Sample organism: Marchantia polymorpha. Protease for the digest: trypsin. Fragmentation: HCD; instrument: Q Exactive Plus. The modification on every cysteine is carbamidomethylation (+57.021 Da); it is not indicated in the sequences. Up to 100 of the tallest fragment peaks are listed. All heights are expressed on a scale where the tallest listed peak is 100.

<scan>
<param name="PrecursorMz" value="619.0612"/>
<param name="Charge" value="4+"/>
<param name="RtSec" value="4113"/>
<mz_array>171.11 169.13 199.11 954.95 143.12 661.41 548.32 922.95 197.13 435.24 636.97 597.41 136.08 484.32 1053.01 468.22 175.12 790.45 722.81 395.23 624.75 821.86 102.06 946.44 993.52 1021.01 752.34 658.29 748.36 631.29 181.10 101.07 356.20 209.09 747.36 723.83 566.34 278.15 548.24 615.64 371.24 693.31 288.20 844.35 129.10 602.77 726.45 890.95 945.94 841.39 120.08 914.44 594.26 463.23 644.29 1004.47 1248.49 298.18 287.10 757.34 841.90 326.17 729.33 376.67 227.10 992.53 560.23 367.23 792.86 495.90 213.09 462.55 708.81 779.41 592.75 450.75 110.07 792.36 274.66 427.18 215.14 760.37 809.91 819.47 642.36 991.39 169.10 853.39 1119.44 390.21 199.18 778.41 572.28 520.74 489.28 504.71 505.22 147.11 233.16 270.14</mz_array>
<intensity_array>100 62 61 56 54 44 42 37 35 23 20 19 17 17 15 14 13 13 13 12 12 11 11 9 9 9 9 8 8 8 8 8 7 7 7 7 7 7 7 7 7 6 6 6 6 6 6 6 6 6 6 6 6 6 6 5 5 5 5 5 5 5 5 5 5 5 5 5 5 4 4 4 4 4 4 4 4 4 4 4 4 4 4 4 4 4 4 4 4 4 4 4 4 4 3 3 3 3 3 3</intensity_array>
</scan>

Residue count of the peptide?
21 amino acid residues.

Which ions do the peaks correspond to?
175.12 (y1), 288.20 (y2), 435.24 (y3), 548.32 (y4), 274.66 (y4^2), 661.41 (y5), 790.45 (y6), 723.83 (y11^2), 792.36 (y12^2), 841.90 (y13^2), 954.95 (y15^2), 636.97 (y15^3), 1053.01 (y17^2), 171.11 (b2), 371.24 (y3-CH4SO), 484.32 (y4-CH4SO), 597.41 (y5-CH4SO), 726.45 (y6-CH4SO), 450.75 (y7-H2O^2), 760.37 (y12-CH4SO^2), 809.91 (y13-CH4SO^2), 922.95 (y15-CH4SO^2), 945.94 (y15-H2O^2), 946.44 (y15-NH3^2), 1021.01 (y17-CH4SO^2), 143.12 (a2), 270.14 (int(APT)), 298.18 (int(TPV)), 326.17 (int(VPE)), 395.23 (int(PTPV)), 463.23 (int(PEVH)), 729.33 (int(PEVHHE)), 101.07 (immonium Q), 102.06 (immonium E), 110.07 (immonium H), 792.86 (y12^2+i)

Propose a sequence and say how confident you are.
VAPTPVPEVHHEDM[+15.9949]QELIM[+15.9949]IR
Probability: 99%
Other candidates: nothing close

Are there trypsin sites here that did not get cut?
Missed sites: 0.

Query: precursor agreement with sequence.
+0.6 ppm, based on a calculated m/z of 619.0608.

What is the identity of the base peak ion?
m/z 171.11: b2, the first 2 residues (VA), charge 1+.